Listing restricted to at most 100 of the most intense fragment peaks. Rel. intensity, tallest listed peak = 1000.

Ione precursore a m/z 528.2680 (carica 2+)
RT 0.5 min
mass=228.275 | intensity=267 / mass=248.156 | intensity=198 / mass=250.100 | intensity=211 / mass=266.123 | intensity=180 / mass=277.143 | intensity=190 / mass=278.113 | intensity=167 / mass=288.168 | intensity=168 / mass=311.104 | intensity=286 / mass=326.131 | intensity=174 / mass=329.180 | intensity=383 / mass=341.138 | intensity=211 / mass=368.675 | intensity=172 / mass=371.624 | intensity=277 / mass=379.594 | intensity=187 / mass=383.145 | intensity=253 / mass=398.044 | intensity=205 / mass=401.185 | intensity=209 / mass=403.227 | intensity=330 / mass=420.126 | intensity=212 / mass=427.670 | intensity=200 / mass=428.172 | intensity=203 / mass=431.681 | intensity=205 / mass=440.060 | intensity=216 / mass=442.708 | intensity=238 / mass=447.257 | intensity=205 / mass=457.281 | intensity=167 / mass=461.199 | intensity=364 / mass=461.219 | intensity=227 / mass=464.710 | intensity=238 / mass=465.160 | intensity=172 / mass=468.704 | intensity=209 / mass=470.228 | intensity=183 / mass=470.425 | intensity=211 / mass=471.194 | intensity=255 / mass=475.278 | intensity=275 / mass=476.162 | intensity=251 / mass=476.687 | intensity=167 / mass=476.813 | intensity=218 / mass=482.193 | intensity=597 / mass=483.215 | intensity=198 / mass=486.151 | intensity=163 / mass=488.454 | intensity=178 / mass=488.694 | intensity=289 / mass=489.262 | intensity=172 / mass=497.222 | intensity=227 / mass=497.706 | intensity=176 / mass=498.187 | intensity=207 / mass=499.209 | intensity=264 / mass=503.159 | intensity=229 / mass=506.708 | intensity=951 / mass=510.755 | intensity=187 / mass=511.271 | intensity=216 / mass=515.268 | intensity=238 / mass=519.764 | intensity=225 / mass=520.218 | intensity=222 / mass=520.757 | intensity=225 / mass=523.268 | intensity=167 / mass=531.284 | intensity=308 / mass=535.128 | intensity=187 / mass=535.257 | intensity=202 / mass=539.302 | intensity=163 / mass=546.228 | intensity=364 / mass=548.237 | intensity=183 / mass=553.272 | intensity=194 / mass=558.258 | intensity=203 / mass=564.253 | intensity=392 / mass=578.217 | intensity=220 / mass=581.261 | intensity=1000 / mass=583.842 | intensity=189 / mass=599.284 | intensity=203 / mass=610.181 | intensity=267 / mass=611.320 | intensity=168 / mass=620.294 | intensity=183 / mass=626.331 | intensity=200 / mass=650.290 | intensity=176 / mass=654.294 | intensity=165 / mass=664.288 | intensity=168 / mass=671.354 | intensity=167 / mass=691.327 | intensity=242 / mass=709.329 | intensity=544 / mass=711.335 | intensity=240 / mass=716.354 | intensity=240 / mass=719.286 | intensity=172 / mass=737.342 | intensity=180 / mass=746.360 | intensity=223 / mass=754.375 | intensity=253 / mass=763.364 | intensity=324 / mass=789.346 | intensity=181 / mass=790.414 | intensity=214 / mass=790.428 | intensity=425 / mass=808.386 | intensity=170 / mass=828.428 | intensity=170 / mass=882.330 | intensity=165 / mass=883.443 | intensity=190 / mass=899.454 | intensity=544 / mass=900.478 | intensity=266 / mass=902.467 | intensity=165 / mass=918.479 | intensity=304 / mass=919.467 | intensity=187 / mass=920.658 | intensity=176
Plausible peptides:
1. HQTDVQVTK [highly likely]
Modifications: none
Molecular formula: C44H74N14O16
Theoretical neutral mass: 1054.5407 Da
Precursor mass error: -18.2 ppm
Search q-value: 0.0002
Neutral mass: 1054.521 Da
Peaks accounted for:
  248.156 y2
  475.278 y4
  790.428 y7
  918.479 y8
  266.123 b2
  482.193 b4
  581.261 b5
  709.329 b6
  808.386 b7
  457.281 y4-H2O
  671.354 y6-H2O
  900.478 y8-H2O
  465.160 b4-NH3
  519.764 precursor-NH3²⁺

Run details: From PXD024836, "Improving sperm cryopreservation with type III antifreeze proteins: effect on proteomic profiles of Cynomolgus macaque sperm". The sample: organism: Macaca fascicularis; material: sperm. The digesting enzyme was trypsin. Source instrument: timsTOF Pro.